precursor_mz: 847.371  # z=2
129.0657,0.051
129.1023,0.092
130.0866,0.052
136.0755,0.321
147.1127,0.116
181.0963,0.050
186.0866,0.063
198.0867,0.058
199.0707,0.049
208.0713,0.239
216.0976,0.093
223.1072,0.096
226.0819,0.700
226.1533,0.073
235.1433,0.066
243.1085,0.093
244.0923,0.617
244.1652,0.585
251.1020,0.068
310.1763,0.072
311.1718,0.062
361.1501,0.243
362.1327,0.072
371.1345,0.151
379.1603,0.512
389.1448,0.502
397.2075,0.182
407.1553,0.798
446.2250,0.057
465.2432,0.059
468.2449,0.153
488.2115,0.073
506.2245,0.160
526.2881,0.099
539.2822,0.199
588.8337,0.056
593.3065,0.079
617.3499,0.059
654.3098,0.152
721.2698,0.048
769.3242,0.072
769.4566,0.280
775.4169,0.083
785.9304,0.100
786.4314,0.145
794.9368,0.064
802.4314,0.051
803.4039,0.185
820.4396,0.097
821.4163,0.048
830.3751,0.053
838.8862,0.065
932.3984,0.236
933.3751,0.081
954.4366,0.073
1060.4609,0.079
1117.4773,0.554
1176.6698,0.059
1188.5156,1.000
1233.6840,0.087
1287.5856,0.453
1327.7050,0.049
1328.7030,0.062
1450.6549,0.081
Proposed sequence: (ac)-NSYVAGQYDDAASYK (prob. 85%) / something unlisted (prob. 15%)
Chemical formula: C74H104N18O28
Monoisotopic mass: 1692.7267 Da
Bonds covered: 12 of 14
Protein: Glucose-6-phosphate 1-dehydrogenase X (G6pdx, Q00612)
Location: 105-119
Organism: Mus musculus
Residues the ladder does not order: N1-S2, Y8-D9
Identified fragments: {"1188.5156": "y11", "407.1553": "b3", "226.0819": "b2-18", "244.0923": "b2", "1117.4773": "y10", "379.1603": "a3", "389.1448": "b3-18", "1287.5856": "y12", "136.0755": "immonium Y", "932.3984": "y8", "539.2822": "y5", "397.2075": "y3", "506.2245": "b4", "468.2449": "y4", "654.3098": "y6", "147.1127": "y1", "223.1072": "internal SY-28", "216.0976": "a2", "129.1023": "y1-18", "1450.6549": "y13", "1060.4609": "y9", "488.2115": "b4-18", "310.1763": "y2", "251.1020": "internal SY", "186.0866": "internal GQ", "130.0866": "y1-17", "129.0657": "a1"}

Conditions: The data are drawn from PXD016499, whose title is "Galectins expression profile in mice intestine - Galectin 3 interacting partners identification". The sample material stems from Mus musculus. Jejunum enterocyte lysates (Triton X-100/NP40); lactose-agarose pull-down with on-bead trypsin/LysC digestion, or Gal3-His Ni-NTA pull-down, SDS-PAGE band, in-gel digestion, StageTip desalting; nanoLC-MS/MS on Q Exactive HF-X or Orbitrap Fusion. Digested with trypsin. Peptides were fragmented with HCD.